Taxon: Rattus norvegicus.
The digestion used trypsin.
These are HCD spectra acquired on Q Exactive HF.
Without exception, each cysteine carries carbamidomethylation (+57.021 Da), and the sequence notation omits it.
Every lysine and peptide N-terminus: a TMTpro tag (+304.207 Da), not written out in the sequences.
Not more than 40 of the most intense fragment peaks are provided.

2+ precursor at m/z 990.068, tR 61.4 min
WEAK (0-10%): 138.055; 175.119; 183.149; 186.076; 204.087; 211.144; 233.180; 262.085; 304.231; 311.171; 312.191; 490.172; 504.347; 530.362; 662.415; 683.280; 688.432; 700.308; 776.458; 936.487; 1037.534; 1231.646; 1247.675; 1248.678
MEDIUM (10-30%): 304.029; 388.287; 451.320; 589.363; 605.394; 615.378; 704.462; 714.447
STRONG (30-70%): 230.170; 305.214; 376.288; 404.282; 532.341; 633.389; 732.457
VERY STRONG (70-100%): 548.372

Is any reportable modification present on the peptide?
None to report.

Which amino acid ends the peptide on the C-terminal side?
That is lysine (K).

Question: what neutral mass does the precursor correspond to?
1978.121 Da, obtained as 2 × (m/z − 1.00728).

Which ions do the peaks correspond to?
183.149 int PL-CO, 211.144 int PL, 262.085 int TC, 305.214 whole tag, 312.191 int PLT, 376.288 a1, 404.282 b1, 451.320 y1, 490.172 int TCNN, 504.347 a2, 530.362 y2-H2O, 532.341 b2, 548.372 y2, 605.394 a3, 615.378 b3-H2O, 633.389 b3, 662.415 y3, 700.308 int PLTCNN, 704.462 a4, 714.447 b4-H2O, 732.457 b4, 776.458 y4, 936.487 y5, 1037.534 y6, 1247.675 y8, 1248.678 y8 M+1

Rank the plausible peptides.
VQTVPLTCNNPK
Confidence in the match: very strong

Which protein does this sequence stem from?
Alpha-1-inhibitor 3 (A1i3, P14046), residues 1348 to 1359 (other genes whose proteins hold it: 4).

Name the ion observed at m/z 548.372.
m/z 548.372, ion y2, the last 2 residues (PK), charge 1+.